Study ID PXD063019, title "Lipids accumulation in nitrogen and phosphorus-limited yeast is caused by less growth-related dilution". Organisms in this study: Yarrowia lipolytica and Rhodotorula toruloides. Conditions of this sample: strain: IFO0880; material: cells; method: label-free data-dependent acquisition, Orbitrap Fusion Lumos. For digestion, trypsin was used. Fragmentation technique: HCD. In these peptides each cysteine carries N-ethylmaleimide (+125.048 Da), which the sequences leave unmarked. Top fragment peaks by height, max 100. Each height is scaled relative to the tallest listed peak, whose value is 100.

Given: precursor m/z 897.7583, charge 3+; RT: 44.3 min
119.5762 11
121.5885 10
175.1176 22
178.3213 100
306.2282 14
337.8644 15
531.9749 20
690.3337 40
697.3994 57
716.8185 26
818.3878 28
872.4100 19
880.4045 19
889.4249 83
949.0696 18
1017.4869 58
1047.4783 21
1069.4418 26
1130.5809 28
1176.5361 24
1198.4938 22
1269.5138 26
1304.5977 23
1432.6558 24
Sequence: ATYSQM[Oxidation]HVLEQQELQAQMQQQR [90%]
Molecular formula: C111H179N35O39S2
Theoretical neutral mass: 2690.2541 Da
Precursor mass error: -0.4 ppm
Bond coverage: 10 of 21
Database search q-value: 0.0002
Precursor neutral mass: 2690.253 Da
Order not fixed by the main ion series: A1-L9, M18-Q21
Annotation: y1 (175.1176), y5 (690.3337), b12++ (716.8185), y6 (818.3878), y7-NH3 (872.4100), y7 (889.4249), y8 (1017.4869), b9 (1047.4783), y9 (1130.5809), b10 (1176.5361), b11 (1304.5977), b12 (1432.6558)